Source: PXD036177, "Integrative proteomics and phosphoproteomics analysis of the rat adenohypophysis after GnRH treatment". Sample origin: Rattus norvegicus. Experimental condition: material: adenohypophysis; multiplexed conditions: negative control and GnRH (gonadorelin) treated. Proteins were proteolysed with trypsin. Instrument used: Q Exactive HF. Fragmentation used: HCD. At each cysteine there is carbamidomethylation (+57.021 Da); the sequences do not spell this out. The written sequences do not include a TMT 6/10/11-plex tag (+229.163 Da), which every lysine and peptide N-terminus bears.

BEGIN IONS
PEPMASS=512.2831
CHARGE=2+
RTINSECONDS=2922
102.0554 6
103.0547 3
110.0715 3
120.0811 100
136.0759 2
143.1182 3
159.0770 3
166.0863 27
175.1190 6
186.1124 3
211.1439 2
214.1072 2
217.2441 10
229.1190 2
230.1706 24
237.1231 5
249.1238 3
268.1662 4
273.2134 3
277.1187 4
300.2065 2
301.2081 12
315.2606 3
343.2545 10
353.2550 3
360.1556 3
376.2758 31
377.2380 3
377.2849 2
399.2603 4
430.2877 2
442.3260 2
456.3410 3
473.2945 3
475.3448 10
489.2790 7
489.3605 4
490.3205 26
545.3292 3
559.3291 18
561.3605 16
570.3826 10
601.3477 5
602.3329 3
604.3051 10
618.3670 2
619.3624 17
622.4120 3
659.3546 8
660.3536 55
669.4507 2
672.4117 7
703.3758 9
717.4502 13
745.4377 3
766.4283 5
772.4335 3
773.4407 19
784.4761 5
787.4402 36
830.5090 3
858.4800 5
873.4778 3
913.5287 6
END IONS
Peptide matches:
  ISELDAF (98%)
Molecular formula: C44[13C]4H75N8[15N]O15 | Monoisotopic mass: 1022.5487 Da | Precursor error: +2.9 ppm | Explained intensity: 40% | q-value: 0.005 | From protein: Proteasome activator complex subunit 1 (Psme1, Q63797) | Residues the ladder does not order: none
Identified fragments: y1 = 166.0863 | y2 = 237.1231 | b1 = 343.2545 | b2 = 430.2877 | b3 = 559.3291 | b4 = 672.4117 | b5 = 787.4402 | b6 = 858.4800 | a1 = 315.2606 | imm E = 102.0554 | imm F = 120.0811 | tag ion = 230.1706